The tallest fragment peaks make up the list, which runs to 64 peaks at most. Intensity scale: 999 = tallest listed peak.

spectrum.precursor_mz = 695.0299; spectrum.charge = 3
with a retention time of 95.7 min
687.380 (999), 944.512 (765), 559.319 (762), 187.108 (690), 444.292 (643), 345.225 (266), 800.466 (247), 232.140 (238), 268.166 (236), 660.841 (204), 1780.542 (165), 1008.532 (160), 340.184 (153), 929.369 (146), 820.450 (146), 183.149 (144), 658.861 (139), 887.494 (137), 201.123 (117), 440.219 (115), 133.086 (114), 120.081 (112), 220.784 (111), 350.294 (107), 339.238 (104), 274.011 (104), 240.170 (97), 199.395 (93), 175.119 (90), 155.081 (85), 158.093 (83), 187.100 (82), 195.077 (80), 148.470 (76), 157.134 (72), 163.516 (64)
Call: GPLVNPIEMGMGSLQDVLGR
Reliability: 99%
Precursor error: +3.7 ppm; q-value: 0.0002; Protein: Cytochrome-c peroxidase (THSYN_17515, A0A2K8UAI7); Protein positions: 122-141; Species: Candidatus Thiodictyon; Measured neutral mass: 2082.068 Da; Order taken from the database: G1-P2, V4-E8, M9-M11
Peak assignments:
ion	m/z
y1	175.119
y2	232.140
y3	345.225
y4	444.292
y5	559.319
y6	687.380
y7	800.466
y8	887.494
y9	944.512
b2	155.081
b3	268.166
b8	820.450
y1-NH3	158.093
a3	240.170
internal SL	201.123
internal PIE	340.184

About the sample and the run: The biological material was derived from Candidatus Thiodictyon syntrophicum str. Cad16. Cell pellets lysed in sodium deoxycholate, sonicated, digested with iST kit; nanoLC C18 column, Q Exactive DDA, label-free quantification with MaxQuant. Sample details: strain: Cad16T; genome: GCA_002813775.1; material: cells from in situ dialysis bag culture; medium: autotrophic Pfennig's medium II; setting: Lake Cadagno chemocline, in situ. Cleaved with trypsin. Peptides were fragmented with HCD and the spectra were recorded on Q Exactive.